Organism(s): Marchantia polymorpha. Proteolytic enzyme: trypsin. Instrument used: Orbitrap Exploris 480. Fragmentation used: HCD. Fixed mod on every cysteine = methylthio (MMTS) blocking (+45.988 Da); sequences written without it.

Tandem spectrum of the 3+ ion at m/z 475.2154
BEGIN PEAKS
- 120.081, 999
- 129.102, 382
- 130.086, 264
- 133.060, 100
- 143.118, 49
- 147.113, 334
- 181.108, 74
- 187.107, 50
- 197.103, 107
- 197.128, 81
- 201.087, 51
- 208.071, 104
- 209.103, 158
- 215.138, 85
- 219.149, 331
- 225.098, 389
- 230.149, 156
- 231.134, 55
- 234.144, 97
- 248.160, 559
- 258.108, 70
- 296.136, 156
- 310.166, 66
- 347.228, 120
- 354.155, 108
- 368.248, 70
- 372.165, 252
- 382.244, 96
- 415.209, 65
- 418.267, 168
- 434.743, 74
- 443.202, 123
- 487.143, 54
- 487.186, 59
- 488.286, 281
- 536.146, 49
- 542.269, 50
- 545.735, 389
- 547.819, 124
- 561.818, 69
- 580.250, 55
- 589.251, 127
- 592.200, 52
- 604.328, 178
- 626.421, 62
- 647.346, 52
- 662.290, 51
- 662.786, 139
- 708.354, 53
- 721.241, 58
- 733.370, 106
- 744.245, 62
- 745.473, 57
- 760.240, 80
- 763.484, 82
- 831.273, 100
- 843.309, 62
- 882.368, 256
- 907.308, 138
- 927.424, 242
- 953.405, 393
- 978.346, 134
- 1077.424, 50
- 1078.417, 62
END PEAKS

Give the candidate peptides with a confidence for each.
VFSHACEGEAVTK
Confidence: 0.99

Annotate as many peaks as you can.
y1	147.113
y2	248.160
y3	347.228
y4	418.267
y6	604.328
y7	733.370
y8	882.368
y9	953.405
y10(2+)	545.735
y11(2+)	589.251
y12(2+)	662.786
b5	542.269
y1-18	129.102
y1-17	130.086
y2-18	230.149
y2-17	231.134
y11-18(2+)	580.250
a2	219.149
internal-HA-28	181.108
internal-SH-28	197.103
internal-EA	201.087
internal-HA	209.103
internal-SH	225.098
internal-GEA	258.108
internal-SHA	296.136
internal-FSH-18	354.155
internal-FSH	372.165
internal-FSHA	443.202
internal-HACE	487.143
immonium F	120.081

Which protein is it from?
H/ACA ribonucleoprotein complex subunit (AXG93_2931s1510, A0A176VVS4), residues 54 to 66 (shared; other genes: 1).